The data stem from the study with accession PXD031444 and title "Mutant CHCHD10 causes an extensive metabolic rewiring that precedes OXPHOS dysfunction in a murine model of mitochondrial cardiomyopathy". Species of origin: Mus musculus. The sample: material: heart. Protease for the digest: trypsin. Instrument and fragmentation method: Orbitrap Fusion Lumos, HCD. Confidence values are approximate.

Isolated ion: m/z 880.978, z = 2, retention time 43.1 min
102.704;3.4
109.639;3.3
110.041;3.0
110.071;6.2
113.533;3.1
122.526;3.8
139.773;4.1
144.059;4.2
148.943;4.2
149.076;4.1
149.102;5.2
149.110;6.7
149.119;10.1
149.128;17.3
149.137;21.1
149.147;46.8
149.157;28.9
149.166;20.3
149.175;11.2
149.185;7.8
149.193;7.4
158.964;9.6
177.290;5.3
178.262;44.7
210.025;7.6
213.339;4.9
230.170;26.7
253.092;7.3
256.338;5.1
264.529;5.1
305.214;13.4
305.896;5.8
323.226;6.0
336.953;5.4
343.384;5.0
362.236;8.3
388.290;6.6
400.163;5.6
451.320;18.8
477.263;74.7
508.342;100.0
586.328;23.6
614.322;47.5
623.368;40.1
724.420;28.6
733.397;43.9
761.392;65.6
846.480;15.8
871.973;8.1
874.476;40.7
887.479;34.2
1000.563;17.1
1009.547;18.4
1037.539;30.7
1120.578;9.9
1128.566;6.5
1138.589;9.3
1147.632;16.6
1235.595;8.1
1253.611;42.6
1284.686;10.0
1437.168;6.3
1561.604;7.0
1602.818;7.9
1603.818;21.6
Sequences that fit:
* (tmtpro)-GDHFLYTN(deam)GK(tmtpro) (0.99)
Chemical formula: C68[13C]14H123N15[15N]4O23
Calculated mass: 1759.9390 Da
Intensity explained: 65%
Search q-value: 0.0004
Source protein: WD repeat-containing protein 1 (Wdr1, O88342)
Position in protein: 29-38
Protein's organism: Mus musculus
Observed mass: 1759.941 Da
Order not shown by the fragments: none
Annotation:
451.320 y1
508.342 y2
623.368 y3
724.420 y4
887.479 y5
1000.563 y6
1147.632 y7
1284.686 y8
362.236 b1
477.263 b2
614.322 b3
761.392 b4
874.476 b5
1037.539 b6
1138.589 b7
1253.611 b8
1120.578 b7-H2O
1235.595 b8-H2O
586.328 a3
733.397 a4
846.480 a5
1009.547 a6
871.973 precursor-H2O^2+
253.092 int DH
400.163 int DHF
110.071 H immonium
305.214 whole tag